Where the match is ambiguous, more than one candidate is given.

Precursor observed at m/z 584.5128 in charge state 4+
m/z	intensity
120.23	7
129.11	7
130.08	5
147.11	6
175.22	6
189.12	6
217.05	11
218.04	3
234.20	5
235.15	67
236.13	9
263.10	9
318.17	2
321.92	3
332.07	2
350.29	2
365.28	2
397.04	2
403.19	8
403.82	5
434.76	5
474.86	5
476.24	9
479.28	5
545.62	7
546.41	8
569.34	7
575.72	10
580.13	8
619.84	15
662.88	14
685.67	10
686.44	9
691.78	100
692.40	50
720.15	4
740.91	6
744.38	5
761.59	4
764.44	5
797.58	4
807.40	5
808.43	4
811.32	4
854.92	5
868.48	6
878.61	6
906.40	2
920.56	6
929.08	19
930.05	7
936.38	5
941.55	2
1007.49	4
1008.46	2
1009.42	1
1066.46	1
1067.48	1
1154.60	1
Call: DFSETYERYHAESLQNMSK
Estimated probability: 0.99
Modified residues: none
Calculated monoisotopic mass: 2334.0223 Da
Backbone bonds with an ion: 9 of 18
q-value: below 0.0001
From protein: Protein HEXIM1 (Hexim1, Q8R409)
Observed mass: 2334.022 Da
Fragment assignments: a2+ 235.15; b15++ or y15++ 929.08; y15+++ or b15+++ 619.84; y16+++ 662.88; y2-NH3+ 217.05; y17-H2O+++ 685.67; b2+ 263.10; y1-H2O+ 129.11; immonium F 120.23; y14++ 878.61; y1+ 147.11; y7+ 807.40; y8+ 936.38; y2+ 234.20; y9+ 1007.49; y9+ M+1 1008.46; y3+ 365.28

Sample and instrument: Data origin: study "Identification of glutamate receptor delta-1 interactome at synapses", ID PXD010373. The sample is from Mus musculus. Sample conditions: strain: Swiss; material: brain synaptic membrane fraction; time: postnatal day 15; extract: immunoprecipitation, on-bead tryptic digest. The digest was prepared with trypsin. Spectra were recorded on Orbitrap Fusion Lumos using HCD fragmentation. MS2 resolution: low (0.5 m/z tolerance).